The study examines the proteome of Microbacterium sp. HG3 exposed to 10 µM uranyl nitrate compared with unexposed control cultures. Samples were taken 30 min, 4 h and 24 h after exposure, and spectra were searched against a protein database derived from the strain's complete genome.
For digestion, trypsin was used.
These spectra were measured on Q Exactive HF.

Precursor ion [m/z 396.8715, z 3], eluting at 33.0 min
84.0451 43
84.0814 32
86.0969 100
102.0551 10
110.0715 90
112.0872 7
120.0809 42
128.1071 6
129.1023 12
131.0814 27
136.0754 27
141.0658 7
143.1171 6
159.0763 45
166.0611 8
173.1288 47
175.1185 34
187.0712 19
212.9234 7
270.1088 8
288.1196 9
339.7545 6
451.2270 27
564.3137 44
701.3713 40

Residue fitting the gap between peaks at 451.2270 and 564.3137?
The distance between the peaks is 113.0867, which fits the residue mass of leucine or isoleucine (L/I), 113.0841.

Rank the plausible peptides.
- TGETVHLFER 99%

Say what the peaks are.
175.1185 y1+ | 451.2270 y3+ | 564.3137 y4+ | 701.3713 y5+ | 159.0763 b2+ | 288.1196 b3+ | 141.0658 b2-H2O+ | 270.1088 b3-H2O+ | 131.0814 a2+ | 187.0712 internal GE | 84.0451 imm E-H2O | 86.0969 imm L/I | 102.0551 imm E | 110.0715 imm H | 112.0872 imm R-NH3 | 120.0809 imm F